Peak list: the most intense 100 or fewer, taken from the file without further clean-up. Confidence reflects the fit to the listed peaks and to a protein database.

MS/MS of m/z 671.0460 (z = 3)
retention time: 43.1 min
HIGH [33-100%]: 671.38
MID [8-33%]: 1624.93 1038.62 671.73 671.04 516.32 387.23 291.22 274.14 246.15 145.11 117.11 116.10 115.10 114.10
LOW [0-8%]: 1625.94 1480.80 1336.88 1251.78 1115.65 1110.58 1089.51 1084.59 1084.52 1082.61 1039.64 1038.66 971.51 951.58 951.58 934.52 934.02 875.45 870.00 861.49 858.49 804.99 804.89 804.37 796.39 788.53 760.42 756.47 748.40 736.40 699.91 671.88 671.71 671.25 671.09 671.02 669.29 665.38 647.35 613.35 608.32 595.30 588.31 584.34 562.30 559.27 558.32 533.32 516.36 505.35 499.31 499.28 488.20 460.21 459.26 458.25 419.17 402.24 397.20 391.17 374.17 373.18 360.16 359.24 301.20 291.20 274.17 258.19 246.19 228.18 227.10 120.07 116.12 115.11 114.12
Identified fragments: y1 (291.22); y3 (516.32); y4 (788.53); y5 (951.58); y6 (1038.62); y9^2 (699.91); y11 (1624.93); b2 (387.23); b5 (760.42); b10^2 (748.40); y2-17 (402.24); a1 (246.15); a2 (359.24); precursor-17^3 (665.38); precursor^3 (671.04); tag reporter (114.10); tag reporter (114.12); tag reporter (115.11); tag reporter (116.10); tag reporter (116.12); tag reporter (117.11); y11 isotope (1625.94)
Peptide call: [iTRAQ4plex]-EIPEFNVSYK[iTRAQ4plex]PQK[iTRAQ4plex]
Confidence: 0.99
PTMs: an iTRAQ 4-plex tag on the N-terminus, an iTRAQ 4-plex tag on K10 and an iTRAQ 4-plex tag on K13
Elemental formula: C85[13C]9H147N20[15N]3O25
Calculated monoisotopic mass: 2010.1151 Da
Precursor error: +0.5 ppm
Backbone bonds with an ion: 8 of 12
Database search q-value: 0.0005
From protein: ABC transporter E family member 2 (ABCE2, Q8LPJ4)
Location: 409-421
Organism: Arabidopsis thaliana
Order not shown by the fragments: E1-I2, P3-E4, N6-V7, P11-Q12

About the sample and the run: Sample organism: Arabidopsis thaliana. The sample: material: root; fraction: SCX fraction 48. Protease: trypsin. The experiment used TripleTOF 5600 as its mass spectrometer.